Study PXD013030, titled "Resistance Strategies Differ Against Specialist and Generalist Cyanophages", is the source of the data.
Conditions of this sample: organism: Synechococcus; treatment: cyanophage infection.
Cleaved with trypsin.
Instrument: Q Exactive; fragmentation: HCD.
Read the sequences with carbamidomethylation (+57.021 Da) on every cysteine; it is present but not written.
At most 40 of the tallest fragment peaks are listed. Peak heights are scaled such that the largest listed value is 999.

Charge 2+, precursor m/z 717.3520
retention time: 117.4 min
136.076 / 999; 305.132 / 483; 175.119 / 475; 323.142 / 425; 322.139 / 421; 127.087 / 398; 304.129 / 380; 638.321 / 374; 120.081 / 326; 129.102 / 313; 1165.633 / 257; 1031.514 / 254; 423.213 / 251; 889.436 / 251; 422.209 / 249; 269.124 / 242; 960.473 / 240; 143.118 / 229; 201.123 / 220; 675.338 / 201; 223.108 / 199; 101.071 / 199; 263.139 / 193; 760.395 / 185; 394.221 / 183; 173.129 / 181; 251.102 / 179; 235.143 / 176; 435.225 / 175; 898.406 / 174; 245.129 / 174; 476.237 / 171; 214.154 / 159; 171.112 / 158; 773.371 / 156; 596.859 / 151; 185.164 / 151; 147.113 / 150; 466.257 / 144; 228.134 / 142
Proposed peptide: GTPFAAQ[Deamidated]TAAEAAAR (confidence 90%)
Mods: deamidation on Q7; Formula: C61H96N18O22; Monoisotopic mass: 1432.6947 Da; Intensity explained: 22%; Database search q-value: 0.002; Stretches of unproven order: G1-T2, P3-F4, T8-A14
Peak annotations: 120.081: imm. F | 175.119: y1+ | 228.134: a3+ | 638.321: y13++ | 760.395: y8+ | 889.436: y9+ | 960.473: y10+ | 1031.514: y11+